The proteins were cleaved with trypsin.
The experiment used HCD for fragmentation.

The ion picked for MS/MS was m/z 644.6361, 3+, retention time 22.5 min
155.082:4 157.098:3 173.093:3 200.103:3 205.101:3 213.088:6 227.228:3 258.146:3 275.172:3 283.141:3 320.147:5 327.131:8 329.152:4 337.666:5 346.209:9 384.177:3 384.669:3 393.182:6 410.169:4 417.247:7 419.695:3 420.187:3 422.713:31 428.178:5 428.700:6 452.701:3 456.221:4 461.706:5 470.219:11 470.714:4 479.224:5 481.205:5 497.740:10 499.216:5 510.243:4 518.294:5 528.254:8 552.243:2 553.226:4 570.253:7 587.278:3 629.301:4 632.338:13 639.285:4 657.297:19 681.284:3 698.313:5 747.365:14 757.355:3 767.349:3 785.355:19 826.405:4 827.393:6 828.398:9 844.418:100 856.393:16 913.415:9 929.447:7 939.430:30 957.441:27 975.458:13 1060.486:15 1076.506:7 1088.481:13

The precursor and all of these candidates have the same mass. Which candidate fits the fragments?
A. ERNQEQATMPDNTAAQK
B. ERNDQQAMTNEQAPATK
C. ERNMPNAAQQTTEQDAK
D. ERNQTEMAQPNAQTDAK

ERNQEQATMPDNTAAQK (A).

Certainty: 99%
Labelled peaks:
ion	m/z
y8	844.418
y8++	422.713
b8-H2O	939.430
b8	957.441
b5	657.297
b6	785.355
b7	856.393
a9	1060.486
y7	747.365
b9	1088.481
y6	632.338
y9	975.458
b8-H2O++	470.219
a7	828.398
y3	346.209
internal-PDN	327.131
b4	528.254
a8	929.447
internal-PDNTAA	570.253
y4	417.247
y10	1076.506
b7++	428.700
b6++	393.182
internal-PD	213.088
y8-NH3	827.393
internal-PDNTA	499.216
b8++	479.224
internal-PDNT	428.178
y5	518.294
b5-H2O++	320.147
b5++	329.152
b4-H2O	510.243
b8-NH3++	470.714
b5-H2O	639.285
internal-AT-H2O	155.082
y12-H2O++	629.301
y8-H2O	826.405
y2-NH3	258.146
b6-NH3++	384.669
y2	275.172
internal-AT	173.093
b7-NH3++	420.187
internal-QA	200.103
b6-H2O++	384.177
b6-H2O	767.349
b7-H2O++	419.695